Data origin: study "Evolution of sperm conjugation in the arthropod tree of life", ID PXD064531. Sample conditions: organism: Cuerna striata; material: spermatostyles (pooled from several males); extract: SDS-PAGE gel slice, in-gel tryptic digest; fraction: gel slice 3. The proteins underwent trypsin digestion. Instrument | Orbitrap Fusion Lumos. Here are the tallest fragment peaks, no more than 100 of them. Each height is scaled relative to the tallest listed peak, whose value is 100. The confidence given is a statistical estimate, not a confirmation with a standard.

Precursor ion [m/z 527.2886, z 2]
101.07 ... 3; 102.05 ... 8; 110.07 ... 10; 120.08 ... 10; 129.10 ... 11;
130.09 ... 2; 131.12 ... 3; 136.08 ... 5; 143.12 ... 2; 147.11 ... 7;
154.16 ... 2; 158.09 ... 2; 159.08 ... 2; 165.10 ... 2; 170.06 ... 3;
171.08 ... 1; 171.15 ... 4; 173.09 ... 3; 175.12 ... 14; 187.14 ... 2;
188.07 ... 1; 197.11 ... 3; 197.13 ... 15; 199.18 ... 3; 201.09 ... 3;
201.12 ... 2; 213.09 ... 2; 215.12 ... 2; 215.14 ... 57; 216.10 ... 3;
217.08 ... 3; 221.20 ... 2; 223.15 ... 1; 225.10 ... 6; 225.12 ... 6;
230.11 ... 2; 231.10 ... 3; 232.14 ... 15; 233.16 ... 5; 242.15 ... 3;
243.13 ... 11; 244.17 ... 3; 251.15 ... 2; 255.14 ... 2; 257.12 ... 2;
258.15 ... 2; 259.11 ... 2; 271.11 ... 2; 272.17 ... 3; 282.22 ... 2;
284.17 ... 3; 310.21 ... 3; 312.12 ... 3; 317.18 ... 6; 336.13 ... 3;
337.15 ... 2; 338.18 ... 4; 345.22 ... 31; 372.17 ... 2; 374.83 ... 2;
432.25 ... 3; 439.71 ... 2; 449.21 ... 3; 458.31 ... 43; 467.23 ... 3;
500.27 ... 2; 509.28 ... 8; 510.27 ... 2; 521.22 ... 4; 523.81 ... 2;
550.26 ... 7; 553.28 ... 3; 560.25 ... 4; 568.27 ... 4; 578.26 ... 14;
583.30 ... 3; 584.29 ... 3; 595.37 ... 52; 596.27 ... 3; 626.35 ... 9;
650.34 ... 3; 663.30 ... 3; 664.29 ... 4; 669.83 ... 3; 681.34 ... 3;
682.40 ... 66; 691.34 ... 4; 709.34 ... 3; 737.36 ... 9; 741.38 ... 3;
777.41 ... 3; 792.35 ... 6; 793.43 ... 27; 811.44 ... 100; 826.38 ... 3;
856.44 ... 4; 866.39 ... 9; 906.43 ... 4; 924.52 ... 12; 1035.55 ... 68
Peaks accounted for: 175.12: y1 +R, 232.14: y2 +G, 345.22: y3 +I, 458.31: y4 +I, 595.37: y5 +H, 682.40: y6 +S, 811.44: y7 +E, 924.52: y8 +I, 243.13: b2 +EI, 372.17: b3 +E, 596.27: b5 +SH, 158.09: y1-NH3, 215.12: y2-NH3, 793.43: y7-H2O, 225.12: b2-H2O, 578.26: b5-H2O, 691.34: b6-H2O, 102.05: a1, 215.14: a2, 568.27: a5, 217.08: int ES, 223.15: int HI-CO, 225.10: int SH, 251.15: int HI, 338.18: int SHI, 467.23: int IESH, 110.07: immonium H
Top candidate: EIESHIIGR
Probability: 99%
Also possible: none close
Monoisotopic mass: 1052.5615 Da
Cleavages seen: 8 of 8
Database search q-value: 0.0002
Precursor neutral mass: 1052.563 Da
Residues the ladder does not order: none